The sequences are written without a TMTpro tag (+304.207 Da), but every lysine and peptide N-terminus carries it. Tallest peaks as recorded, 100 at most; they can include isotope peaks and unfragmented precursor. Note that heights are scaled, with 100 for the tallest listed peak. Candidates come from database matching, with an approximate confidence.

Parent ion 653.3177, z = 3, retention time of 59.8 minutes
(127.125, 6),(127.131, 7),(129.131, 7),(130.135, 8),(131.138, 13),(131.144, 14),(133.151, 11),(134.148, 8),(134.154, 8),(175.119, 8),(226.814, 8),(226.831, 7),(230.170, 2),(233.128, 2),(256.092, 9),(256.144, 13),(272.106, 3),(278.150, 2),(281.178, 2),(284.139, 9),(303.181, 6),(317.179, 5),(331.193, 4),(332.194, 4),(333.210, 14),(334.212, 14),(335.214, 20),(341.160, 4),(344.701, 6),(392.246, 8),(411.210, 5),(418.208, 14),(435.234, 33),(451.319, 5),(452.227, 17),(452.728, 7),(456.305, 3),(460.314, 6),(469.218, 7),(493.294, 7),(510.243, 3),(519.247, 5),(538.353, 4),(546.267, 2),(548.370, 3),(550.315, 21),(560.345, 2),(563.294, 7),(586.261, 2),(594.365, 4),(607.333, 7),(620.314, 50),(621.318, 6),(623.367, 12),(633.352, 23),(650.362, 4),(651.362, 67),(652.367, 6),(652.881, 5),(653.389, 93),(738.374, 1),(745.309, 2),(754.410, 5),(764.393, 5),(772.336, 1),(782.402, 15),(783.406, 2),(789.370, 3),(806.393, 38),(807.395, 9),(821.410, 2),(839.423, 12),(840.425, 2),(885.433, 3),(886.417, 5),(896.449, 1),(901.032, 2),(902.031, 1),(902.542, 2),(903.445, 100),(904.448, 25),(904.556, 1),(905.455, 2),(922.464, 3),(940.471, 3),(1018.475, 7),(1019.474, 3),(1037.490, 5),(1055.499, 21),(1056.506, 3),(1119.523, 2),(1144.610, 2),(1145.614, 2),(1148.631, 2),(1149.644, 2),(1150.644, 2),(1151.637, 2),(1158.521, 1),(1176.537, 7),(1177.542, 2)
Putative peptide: STGTMGTDPWGQPYR, 99%
Modifications: only the fixed ones | Elemental formula: C79[13C]7H129N21[15N]2O27S | Theoretical neutral mass: 1956.9325 Da | Precursor mass error: -0.6 ppm | Matched intensity: 71% | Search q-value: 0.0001 | From protein: Type II secretion system protein GspG C-terminal domain-containing protein (Bd0224, Q6MR74) | Species: Bdellovibrio bacteriovorus | Precursor neutral mass: 1956.931 Da | Order not fixed by the main ion series: P13-Y14
Peak identities: tag reporter at 127.125 | tag reporter at 127.131 | tag reporter at 129.131 | tag reporter at 130.135 | tag reporter at 131.138 | tag reporter at 131.144 | tag reporter at 133.151 | tag reporter at 134.148 | tag reporter at 134.154 | y1 at 175.119 | internal-PW-CO at 256.144 | internal-PW at 284.139 | internal-PWG at 341.160 | b1 at 392.246 | y3-NH3 at 418.208 | y3 at 435.234 | y7^2+ at 452.227 | y7^2+ 13C at 452.728 | internal-PWGQ at 469.218 | b2 at 493.294 | y4-NH3 at 546.267 | b3 at 550.315 | y4 at 563.294 | y5 at 620.314 | y5 13C at 621.318 | a4 at 623.367 | b4-H2O at 633.352 | b4 at 651.362 | b4 13C at 652.367 | a5 at 754.410 | b5-H2O at 764.393 | b5 at 782.402 | b5 13C at 783.406 | y6-NH3 at 789.370 | y6 at 806.393 | y6 13C at 807.395 | b6-H2O at 821.410 | b6 at 839.423 | b6 13C at 840.425 | y7-NH3 at 886.417 | y7 at 903.445 | y7 13C at 904.448 | y7 13C2 at 905.455 | b7-H2O at 922.464 | b7 at 940.471 | y8 at 1018.475 | y8 13C at 1019.474 | b8-H2O at 1037.490 | b8 at 1055.499 | b8 13C at 1056.506 | y9 at 1119.523 | y10-H2O at 1158.521 | y10 at 1176.537 | y10 13C at 1177.542

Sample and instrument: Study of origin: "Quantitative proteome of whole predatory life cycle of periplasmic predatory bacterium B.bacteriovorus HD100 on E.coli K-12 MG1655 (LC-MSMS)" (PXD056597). Species sampled: Bdellovibrio bacteriovorus HD100. Proteolysis was carried out with trypsin. Mass spectrometer: Orbitrap Fusion Lumos.